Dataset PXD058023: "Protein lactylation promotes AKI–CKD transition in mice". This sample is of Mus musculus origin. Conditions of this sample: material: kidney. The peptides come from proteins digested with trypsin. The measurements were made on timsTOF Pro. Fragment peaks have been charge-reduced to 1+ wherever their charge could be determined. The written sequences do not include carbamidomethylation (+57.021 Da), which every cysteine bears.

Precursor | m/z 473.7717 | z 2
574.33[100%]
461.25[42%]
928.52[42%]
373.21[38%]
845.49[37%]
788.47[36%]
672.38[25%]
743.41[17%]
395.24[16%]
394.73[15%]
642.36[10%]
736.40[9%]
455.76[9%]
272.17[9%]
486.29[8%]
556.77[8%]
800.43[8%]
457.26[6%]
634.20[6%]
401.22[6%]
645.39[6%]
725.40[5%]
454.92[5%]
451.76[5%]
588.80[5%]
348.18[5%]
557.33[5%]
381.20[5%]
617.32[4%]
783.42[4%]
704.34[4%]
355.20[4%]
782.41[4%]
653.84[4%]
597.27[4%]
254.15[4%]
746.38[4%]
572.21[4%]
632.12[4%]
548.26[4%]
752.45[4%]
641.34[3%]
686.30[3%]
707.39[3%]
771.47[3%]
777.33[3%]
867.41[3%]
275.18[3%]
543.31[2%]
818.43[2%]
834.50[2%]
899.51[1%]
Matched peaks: y3 (275.18) | y4 (461.25) | y5 (574.33) | y6 (788.47) | y6++ (394.73) | y7 (845.49) | b3 (373.21) | b4 (486.29) | b5 (672.38) | b6 (743.41) | b7 (800.43) | b3-H2O (355.20) | b6-H2O (725.40) | b7-H2O (782.41)
Peptide call: TGK[+86.0368]IWAGK (90%)
Molecular formula: C44H71N11O12
Calculated monoisotopic mass: 945.5284 Da
Precursor error: +0.5 ppm
Backbone bonds with an ion: 7 of 7
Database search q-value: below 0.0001
Measured neutral mass: 945.529 Da
Residues the ladder does not order: none